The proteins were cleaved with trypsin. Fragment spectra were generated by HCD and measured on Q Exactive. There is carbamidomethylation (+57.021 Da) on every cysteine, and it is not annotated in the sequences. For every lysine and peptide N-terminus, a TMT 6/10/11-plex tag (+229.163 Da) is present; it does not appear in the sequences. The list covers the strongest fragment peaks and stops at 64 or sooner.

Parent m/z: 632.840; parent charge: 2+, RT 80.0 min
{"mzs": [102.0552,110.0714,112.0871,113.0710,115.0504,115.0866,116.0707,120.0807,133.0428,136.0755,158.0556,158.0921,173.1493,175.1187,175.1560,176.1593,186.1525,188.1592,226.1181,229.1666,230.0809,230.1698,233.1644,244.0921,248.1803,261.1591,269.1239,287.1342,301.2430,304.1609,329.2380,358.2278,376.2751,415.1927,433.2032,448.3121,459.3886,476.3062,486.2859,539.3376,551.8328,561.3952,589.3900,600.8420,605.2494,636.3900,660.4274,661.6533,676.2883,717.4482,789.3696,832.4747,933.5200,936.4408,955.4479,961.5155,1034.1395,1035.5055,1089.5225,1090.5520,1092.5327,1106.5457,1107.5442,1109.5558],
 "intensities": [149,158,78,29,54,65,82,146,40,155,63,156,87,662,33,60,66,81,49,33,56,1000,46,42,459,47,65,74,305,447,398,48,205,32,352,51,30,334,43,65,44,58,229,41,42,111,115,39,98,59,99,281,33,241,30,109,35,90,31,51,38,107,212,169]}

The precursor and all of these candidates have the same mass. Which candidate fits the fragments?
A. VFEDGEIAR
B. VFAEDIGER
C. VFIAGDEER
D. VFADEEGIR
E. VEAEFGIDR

C, that is, VFIAGDEER. Matched b and y ions by option: 6 for A, 8 for B, 15 for C, 6 for D and 5 for E.

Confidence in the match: 0.99
Interpreted peaks: imm(E) (102.0552), imm(R-NH3) (112.0871), imm(F) (120.0807), y1-NH3 (158.0921), y1 (175.1187), intact tag (230.1698), internal FI-CO (233.1644), internal AGD (244.0921), internal FI (261.1591), y2-NH3 (287.1342), a1 (301.2430), y2 (304.1609), b1 (329.2380), y3-H2O (415.1927), y3 (433.2032), a2 (448.3121), b2 (476.3062), a3 (561.3952), b3 (589.3900), y5 (605.2494), b4 (660.4274), y6 (676.2883), b5 (717.4482), y7 (789.3696), b6 (832.4747), a7 (933.5200), y8 (936.4408), b7 (961.5155), b8 (1090.5520)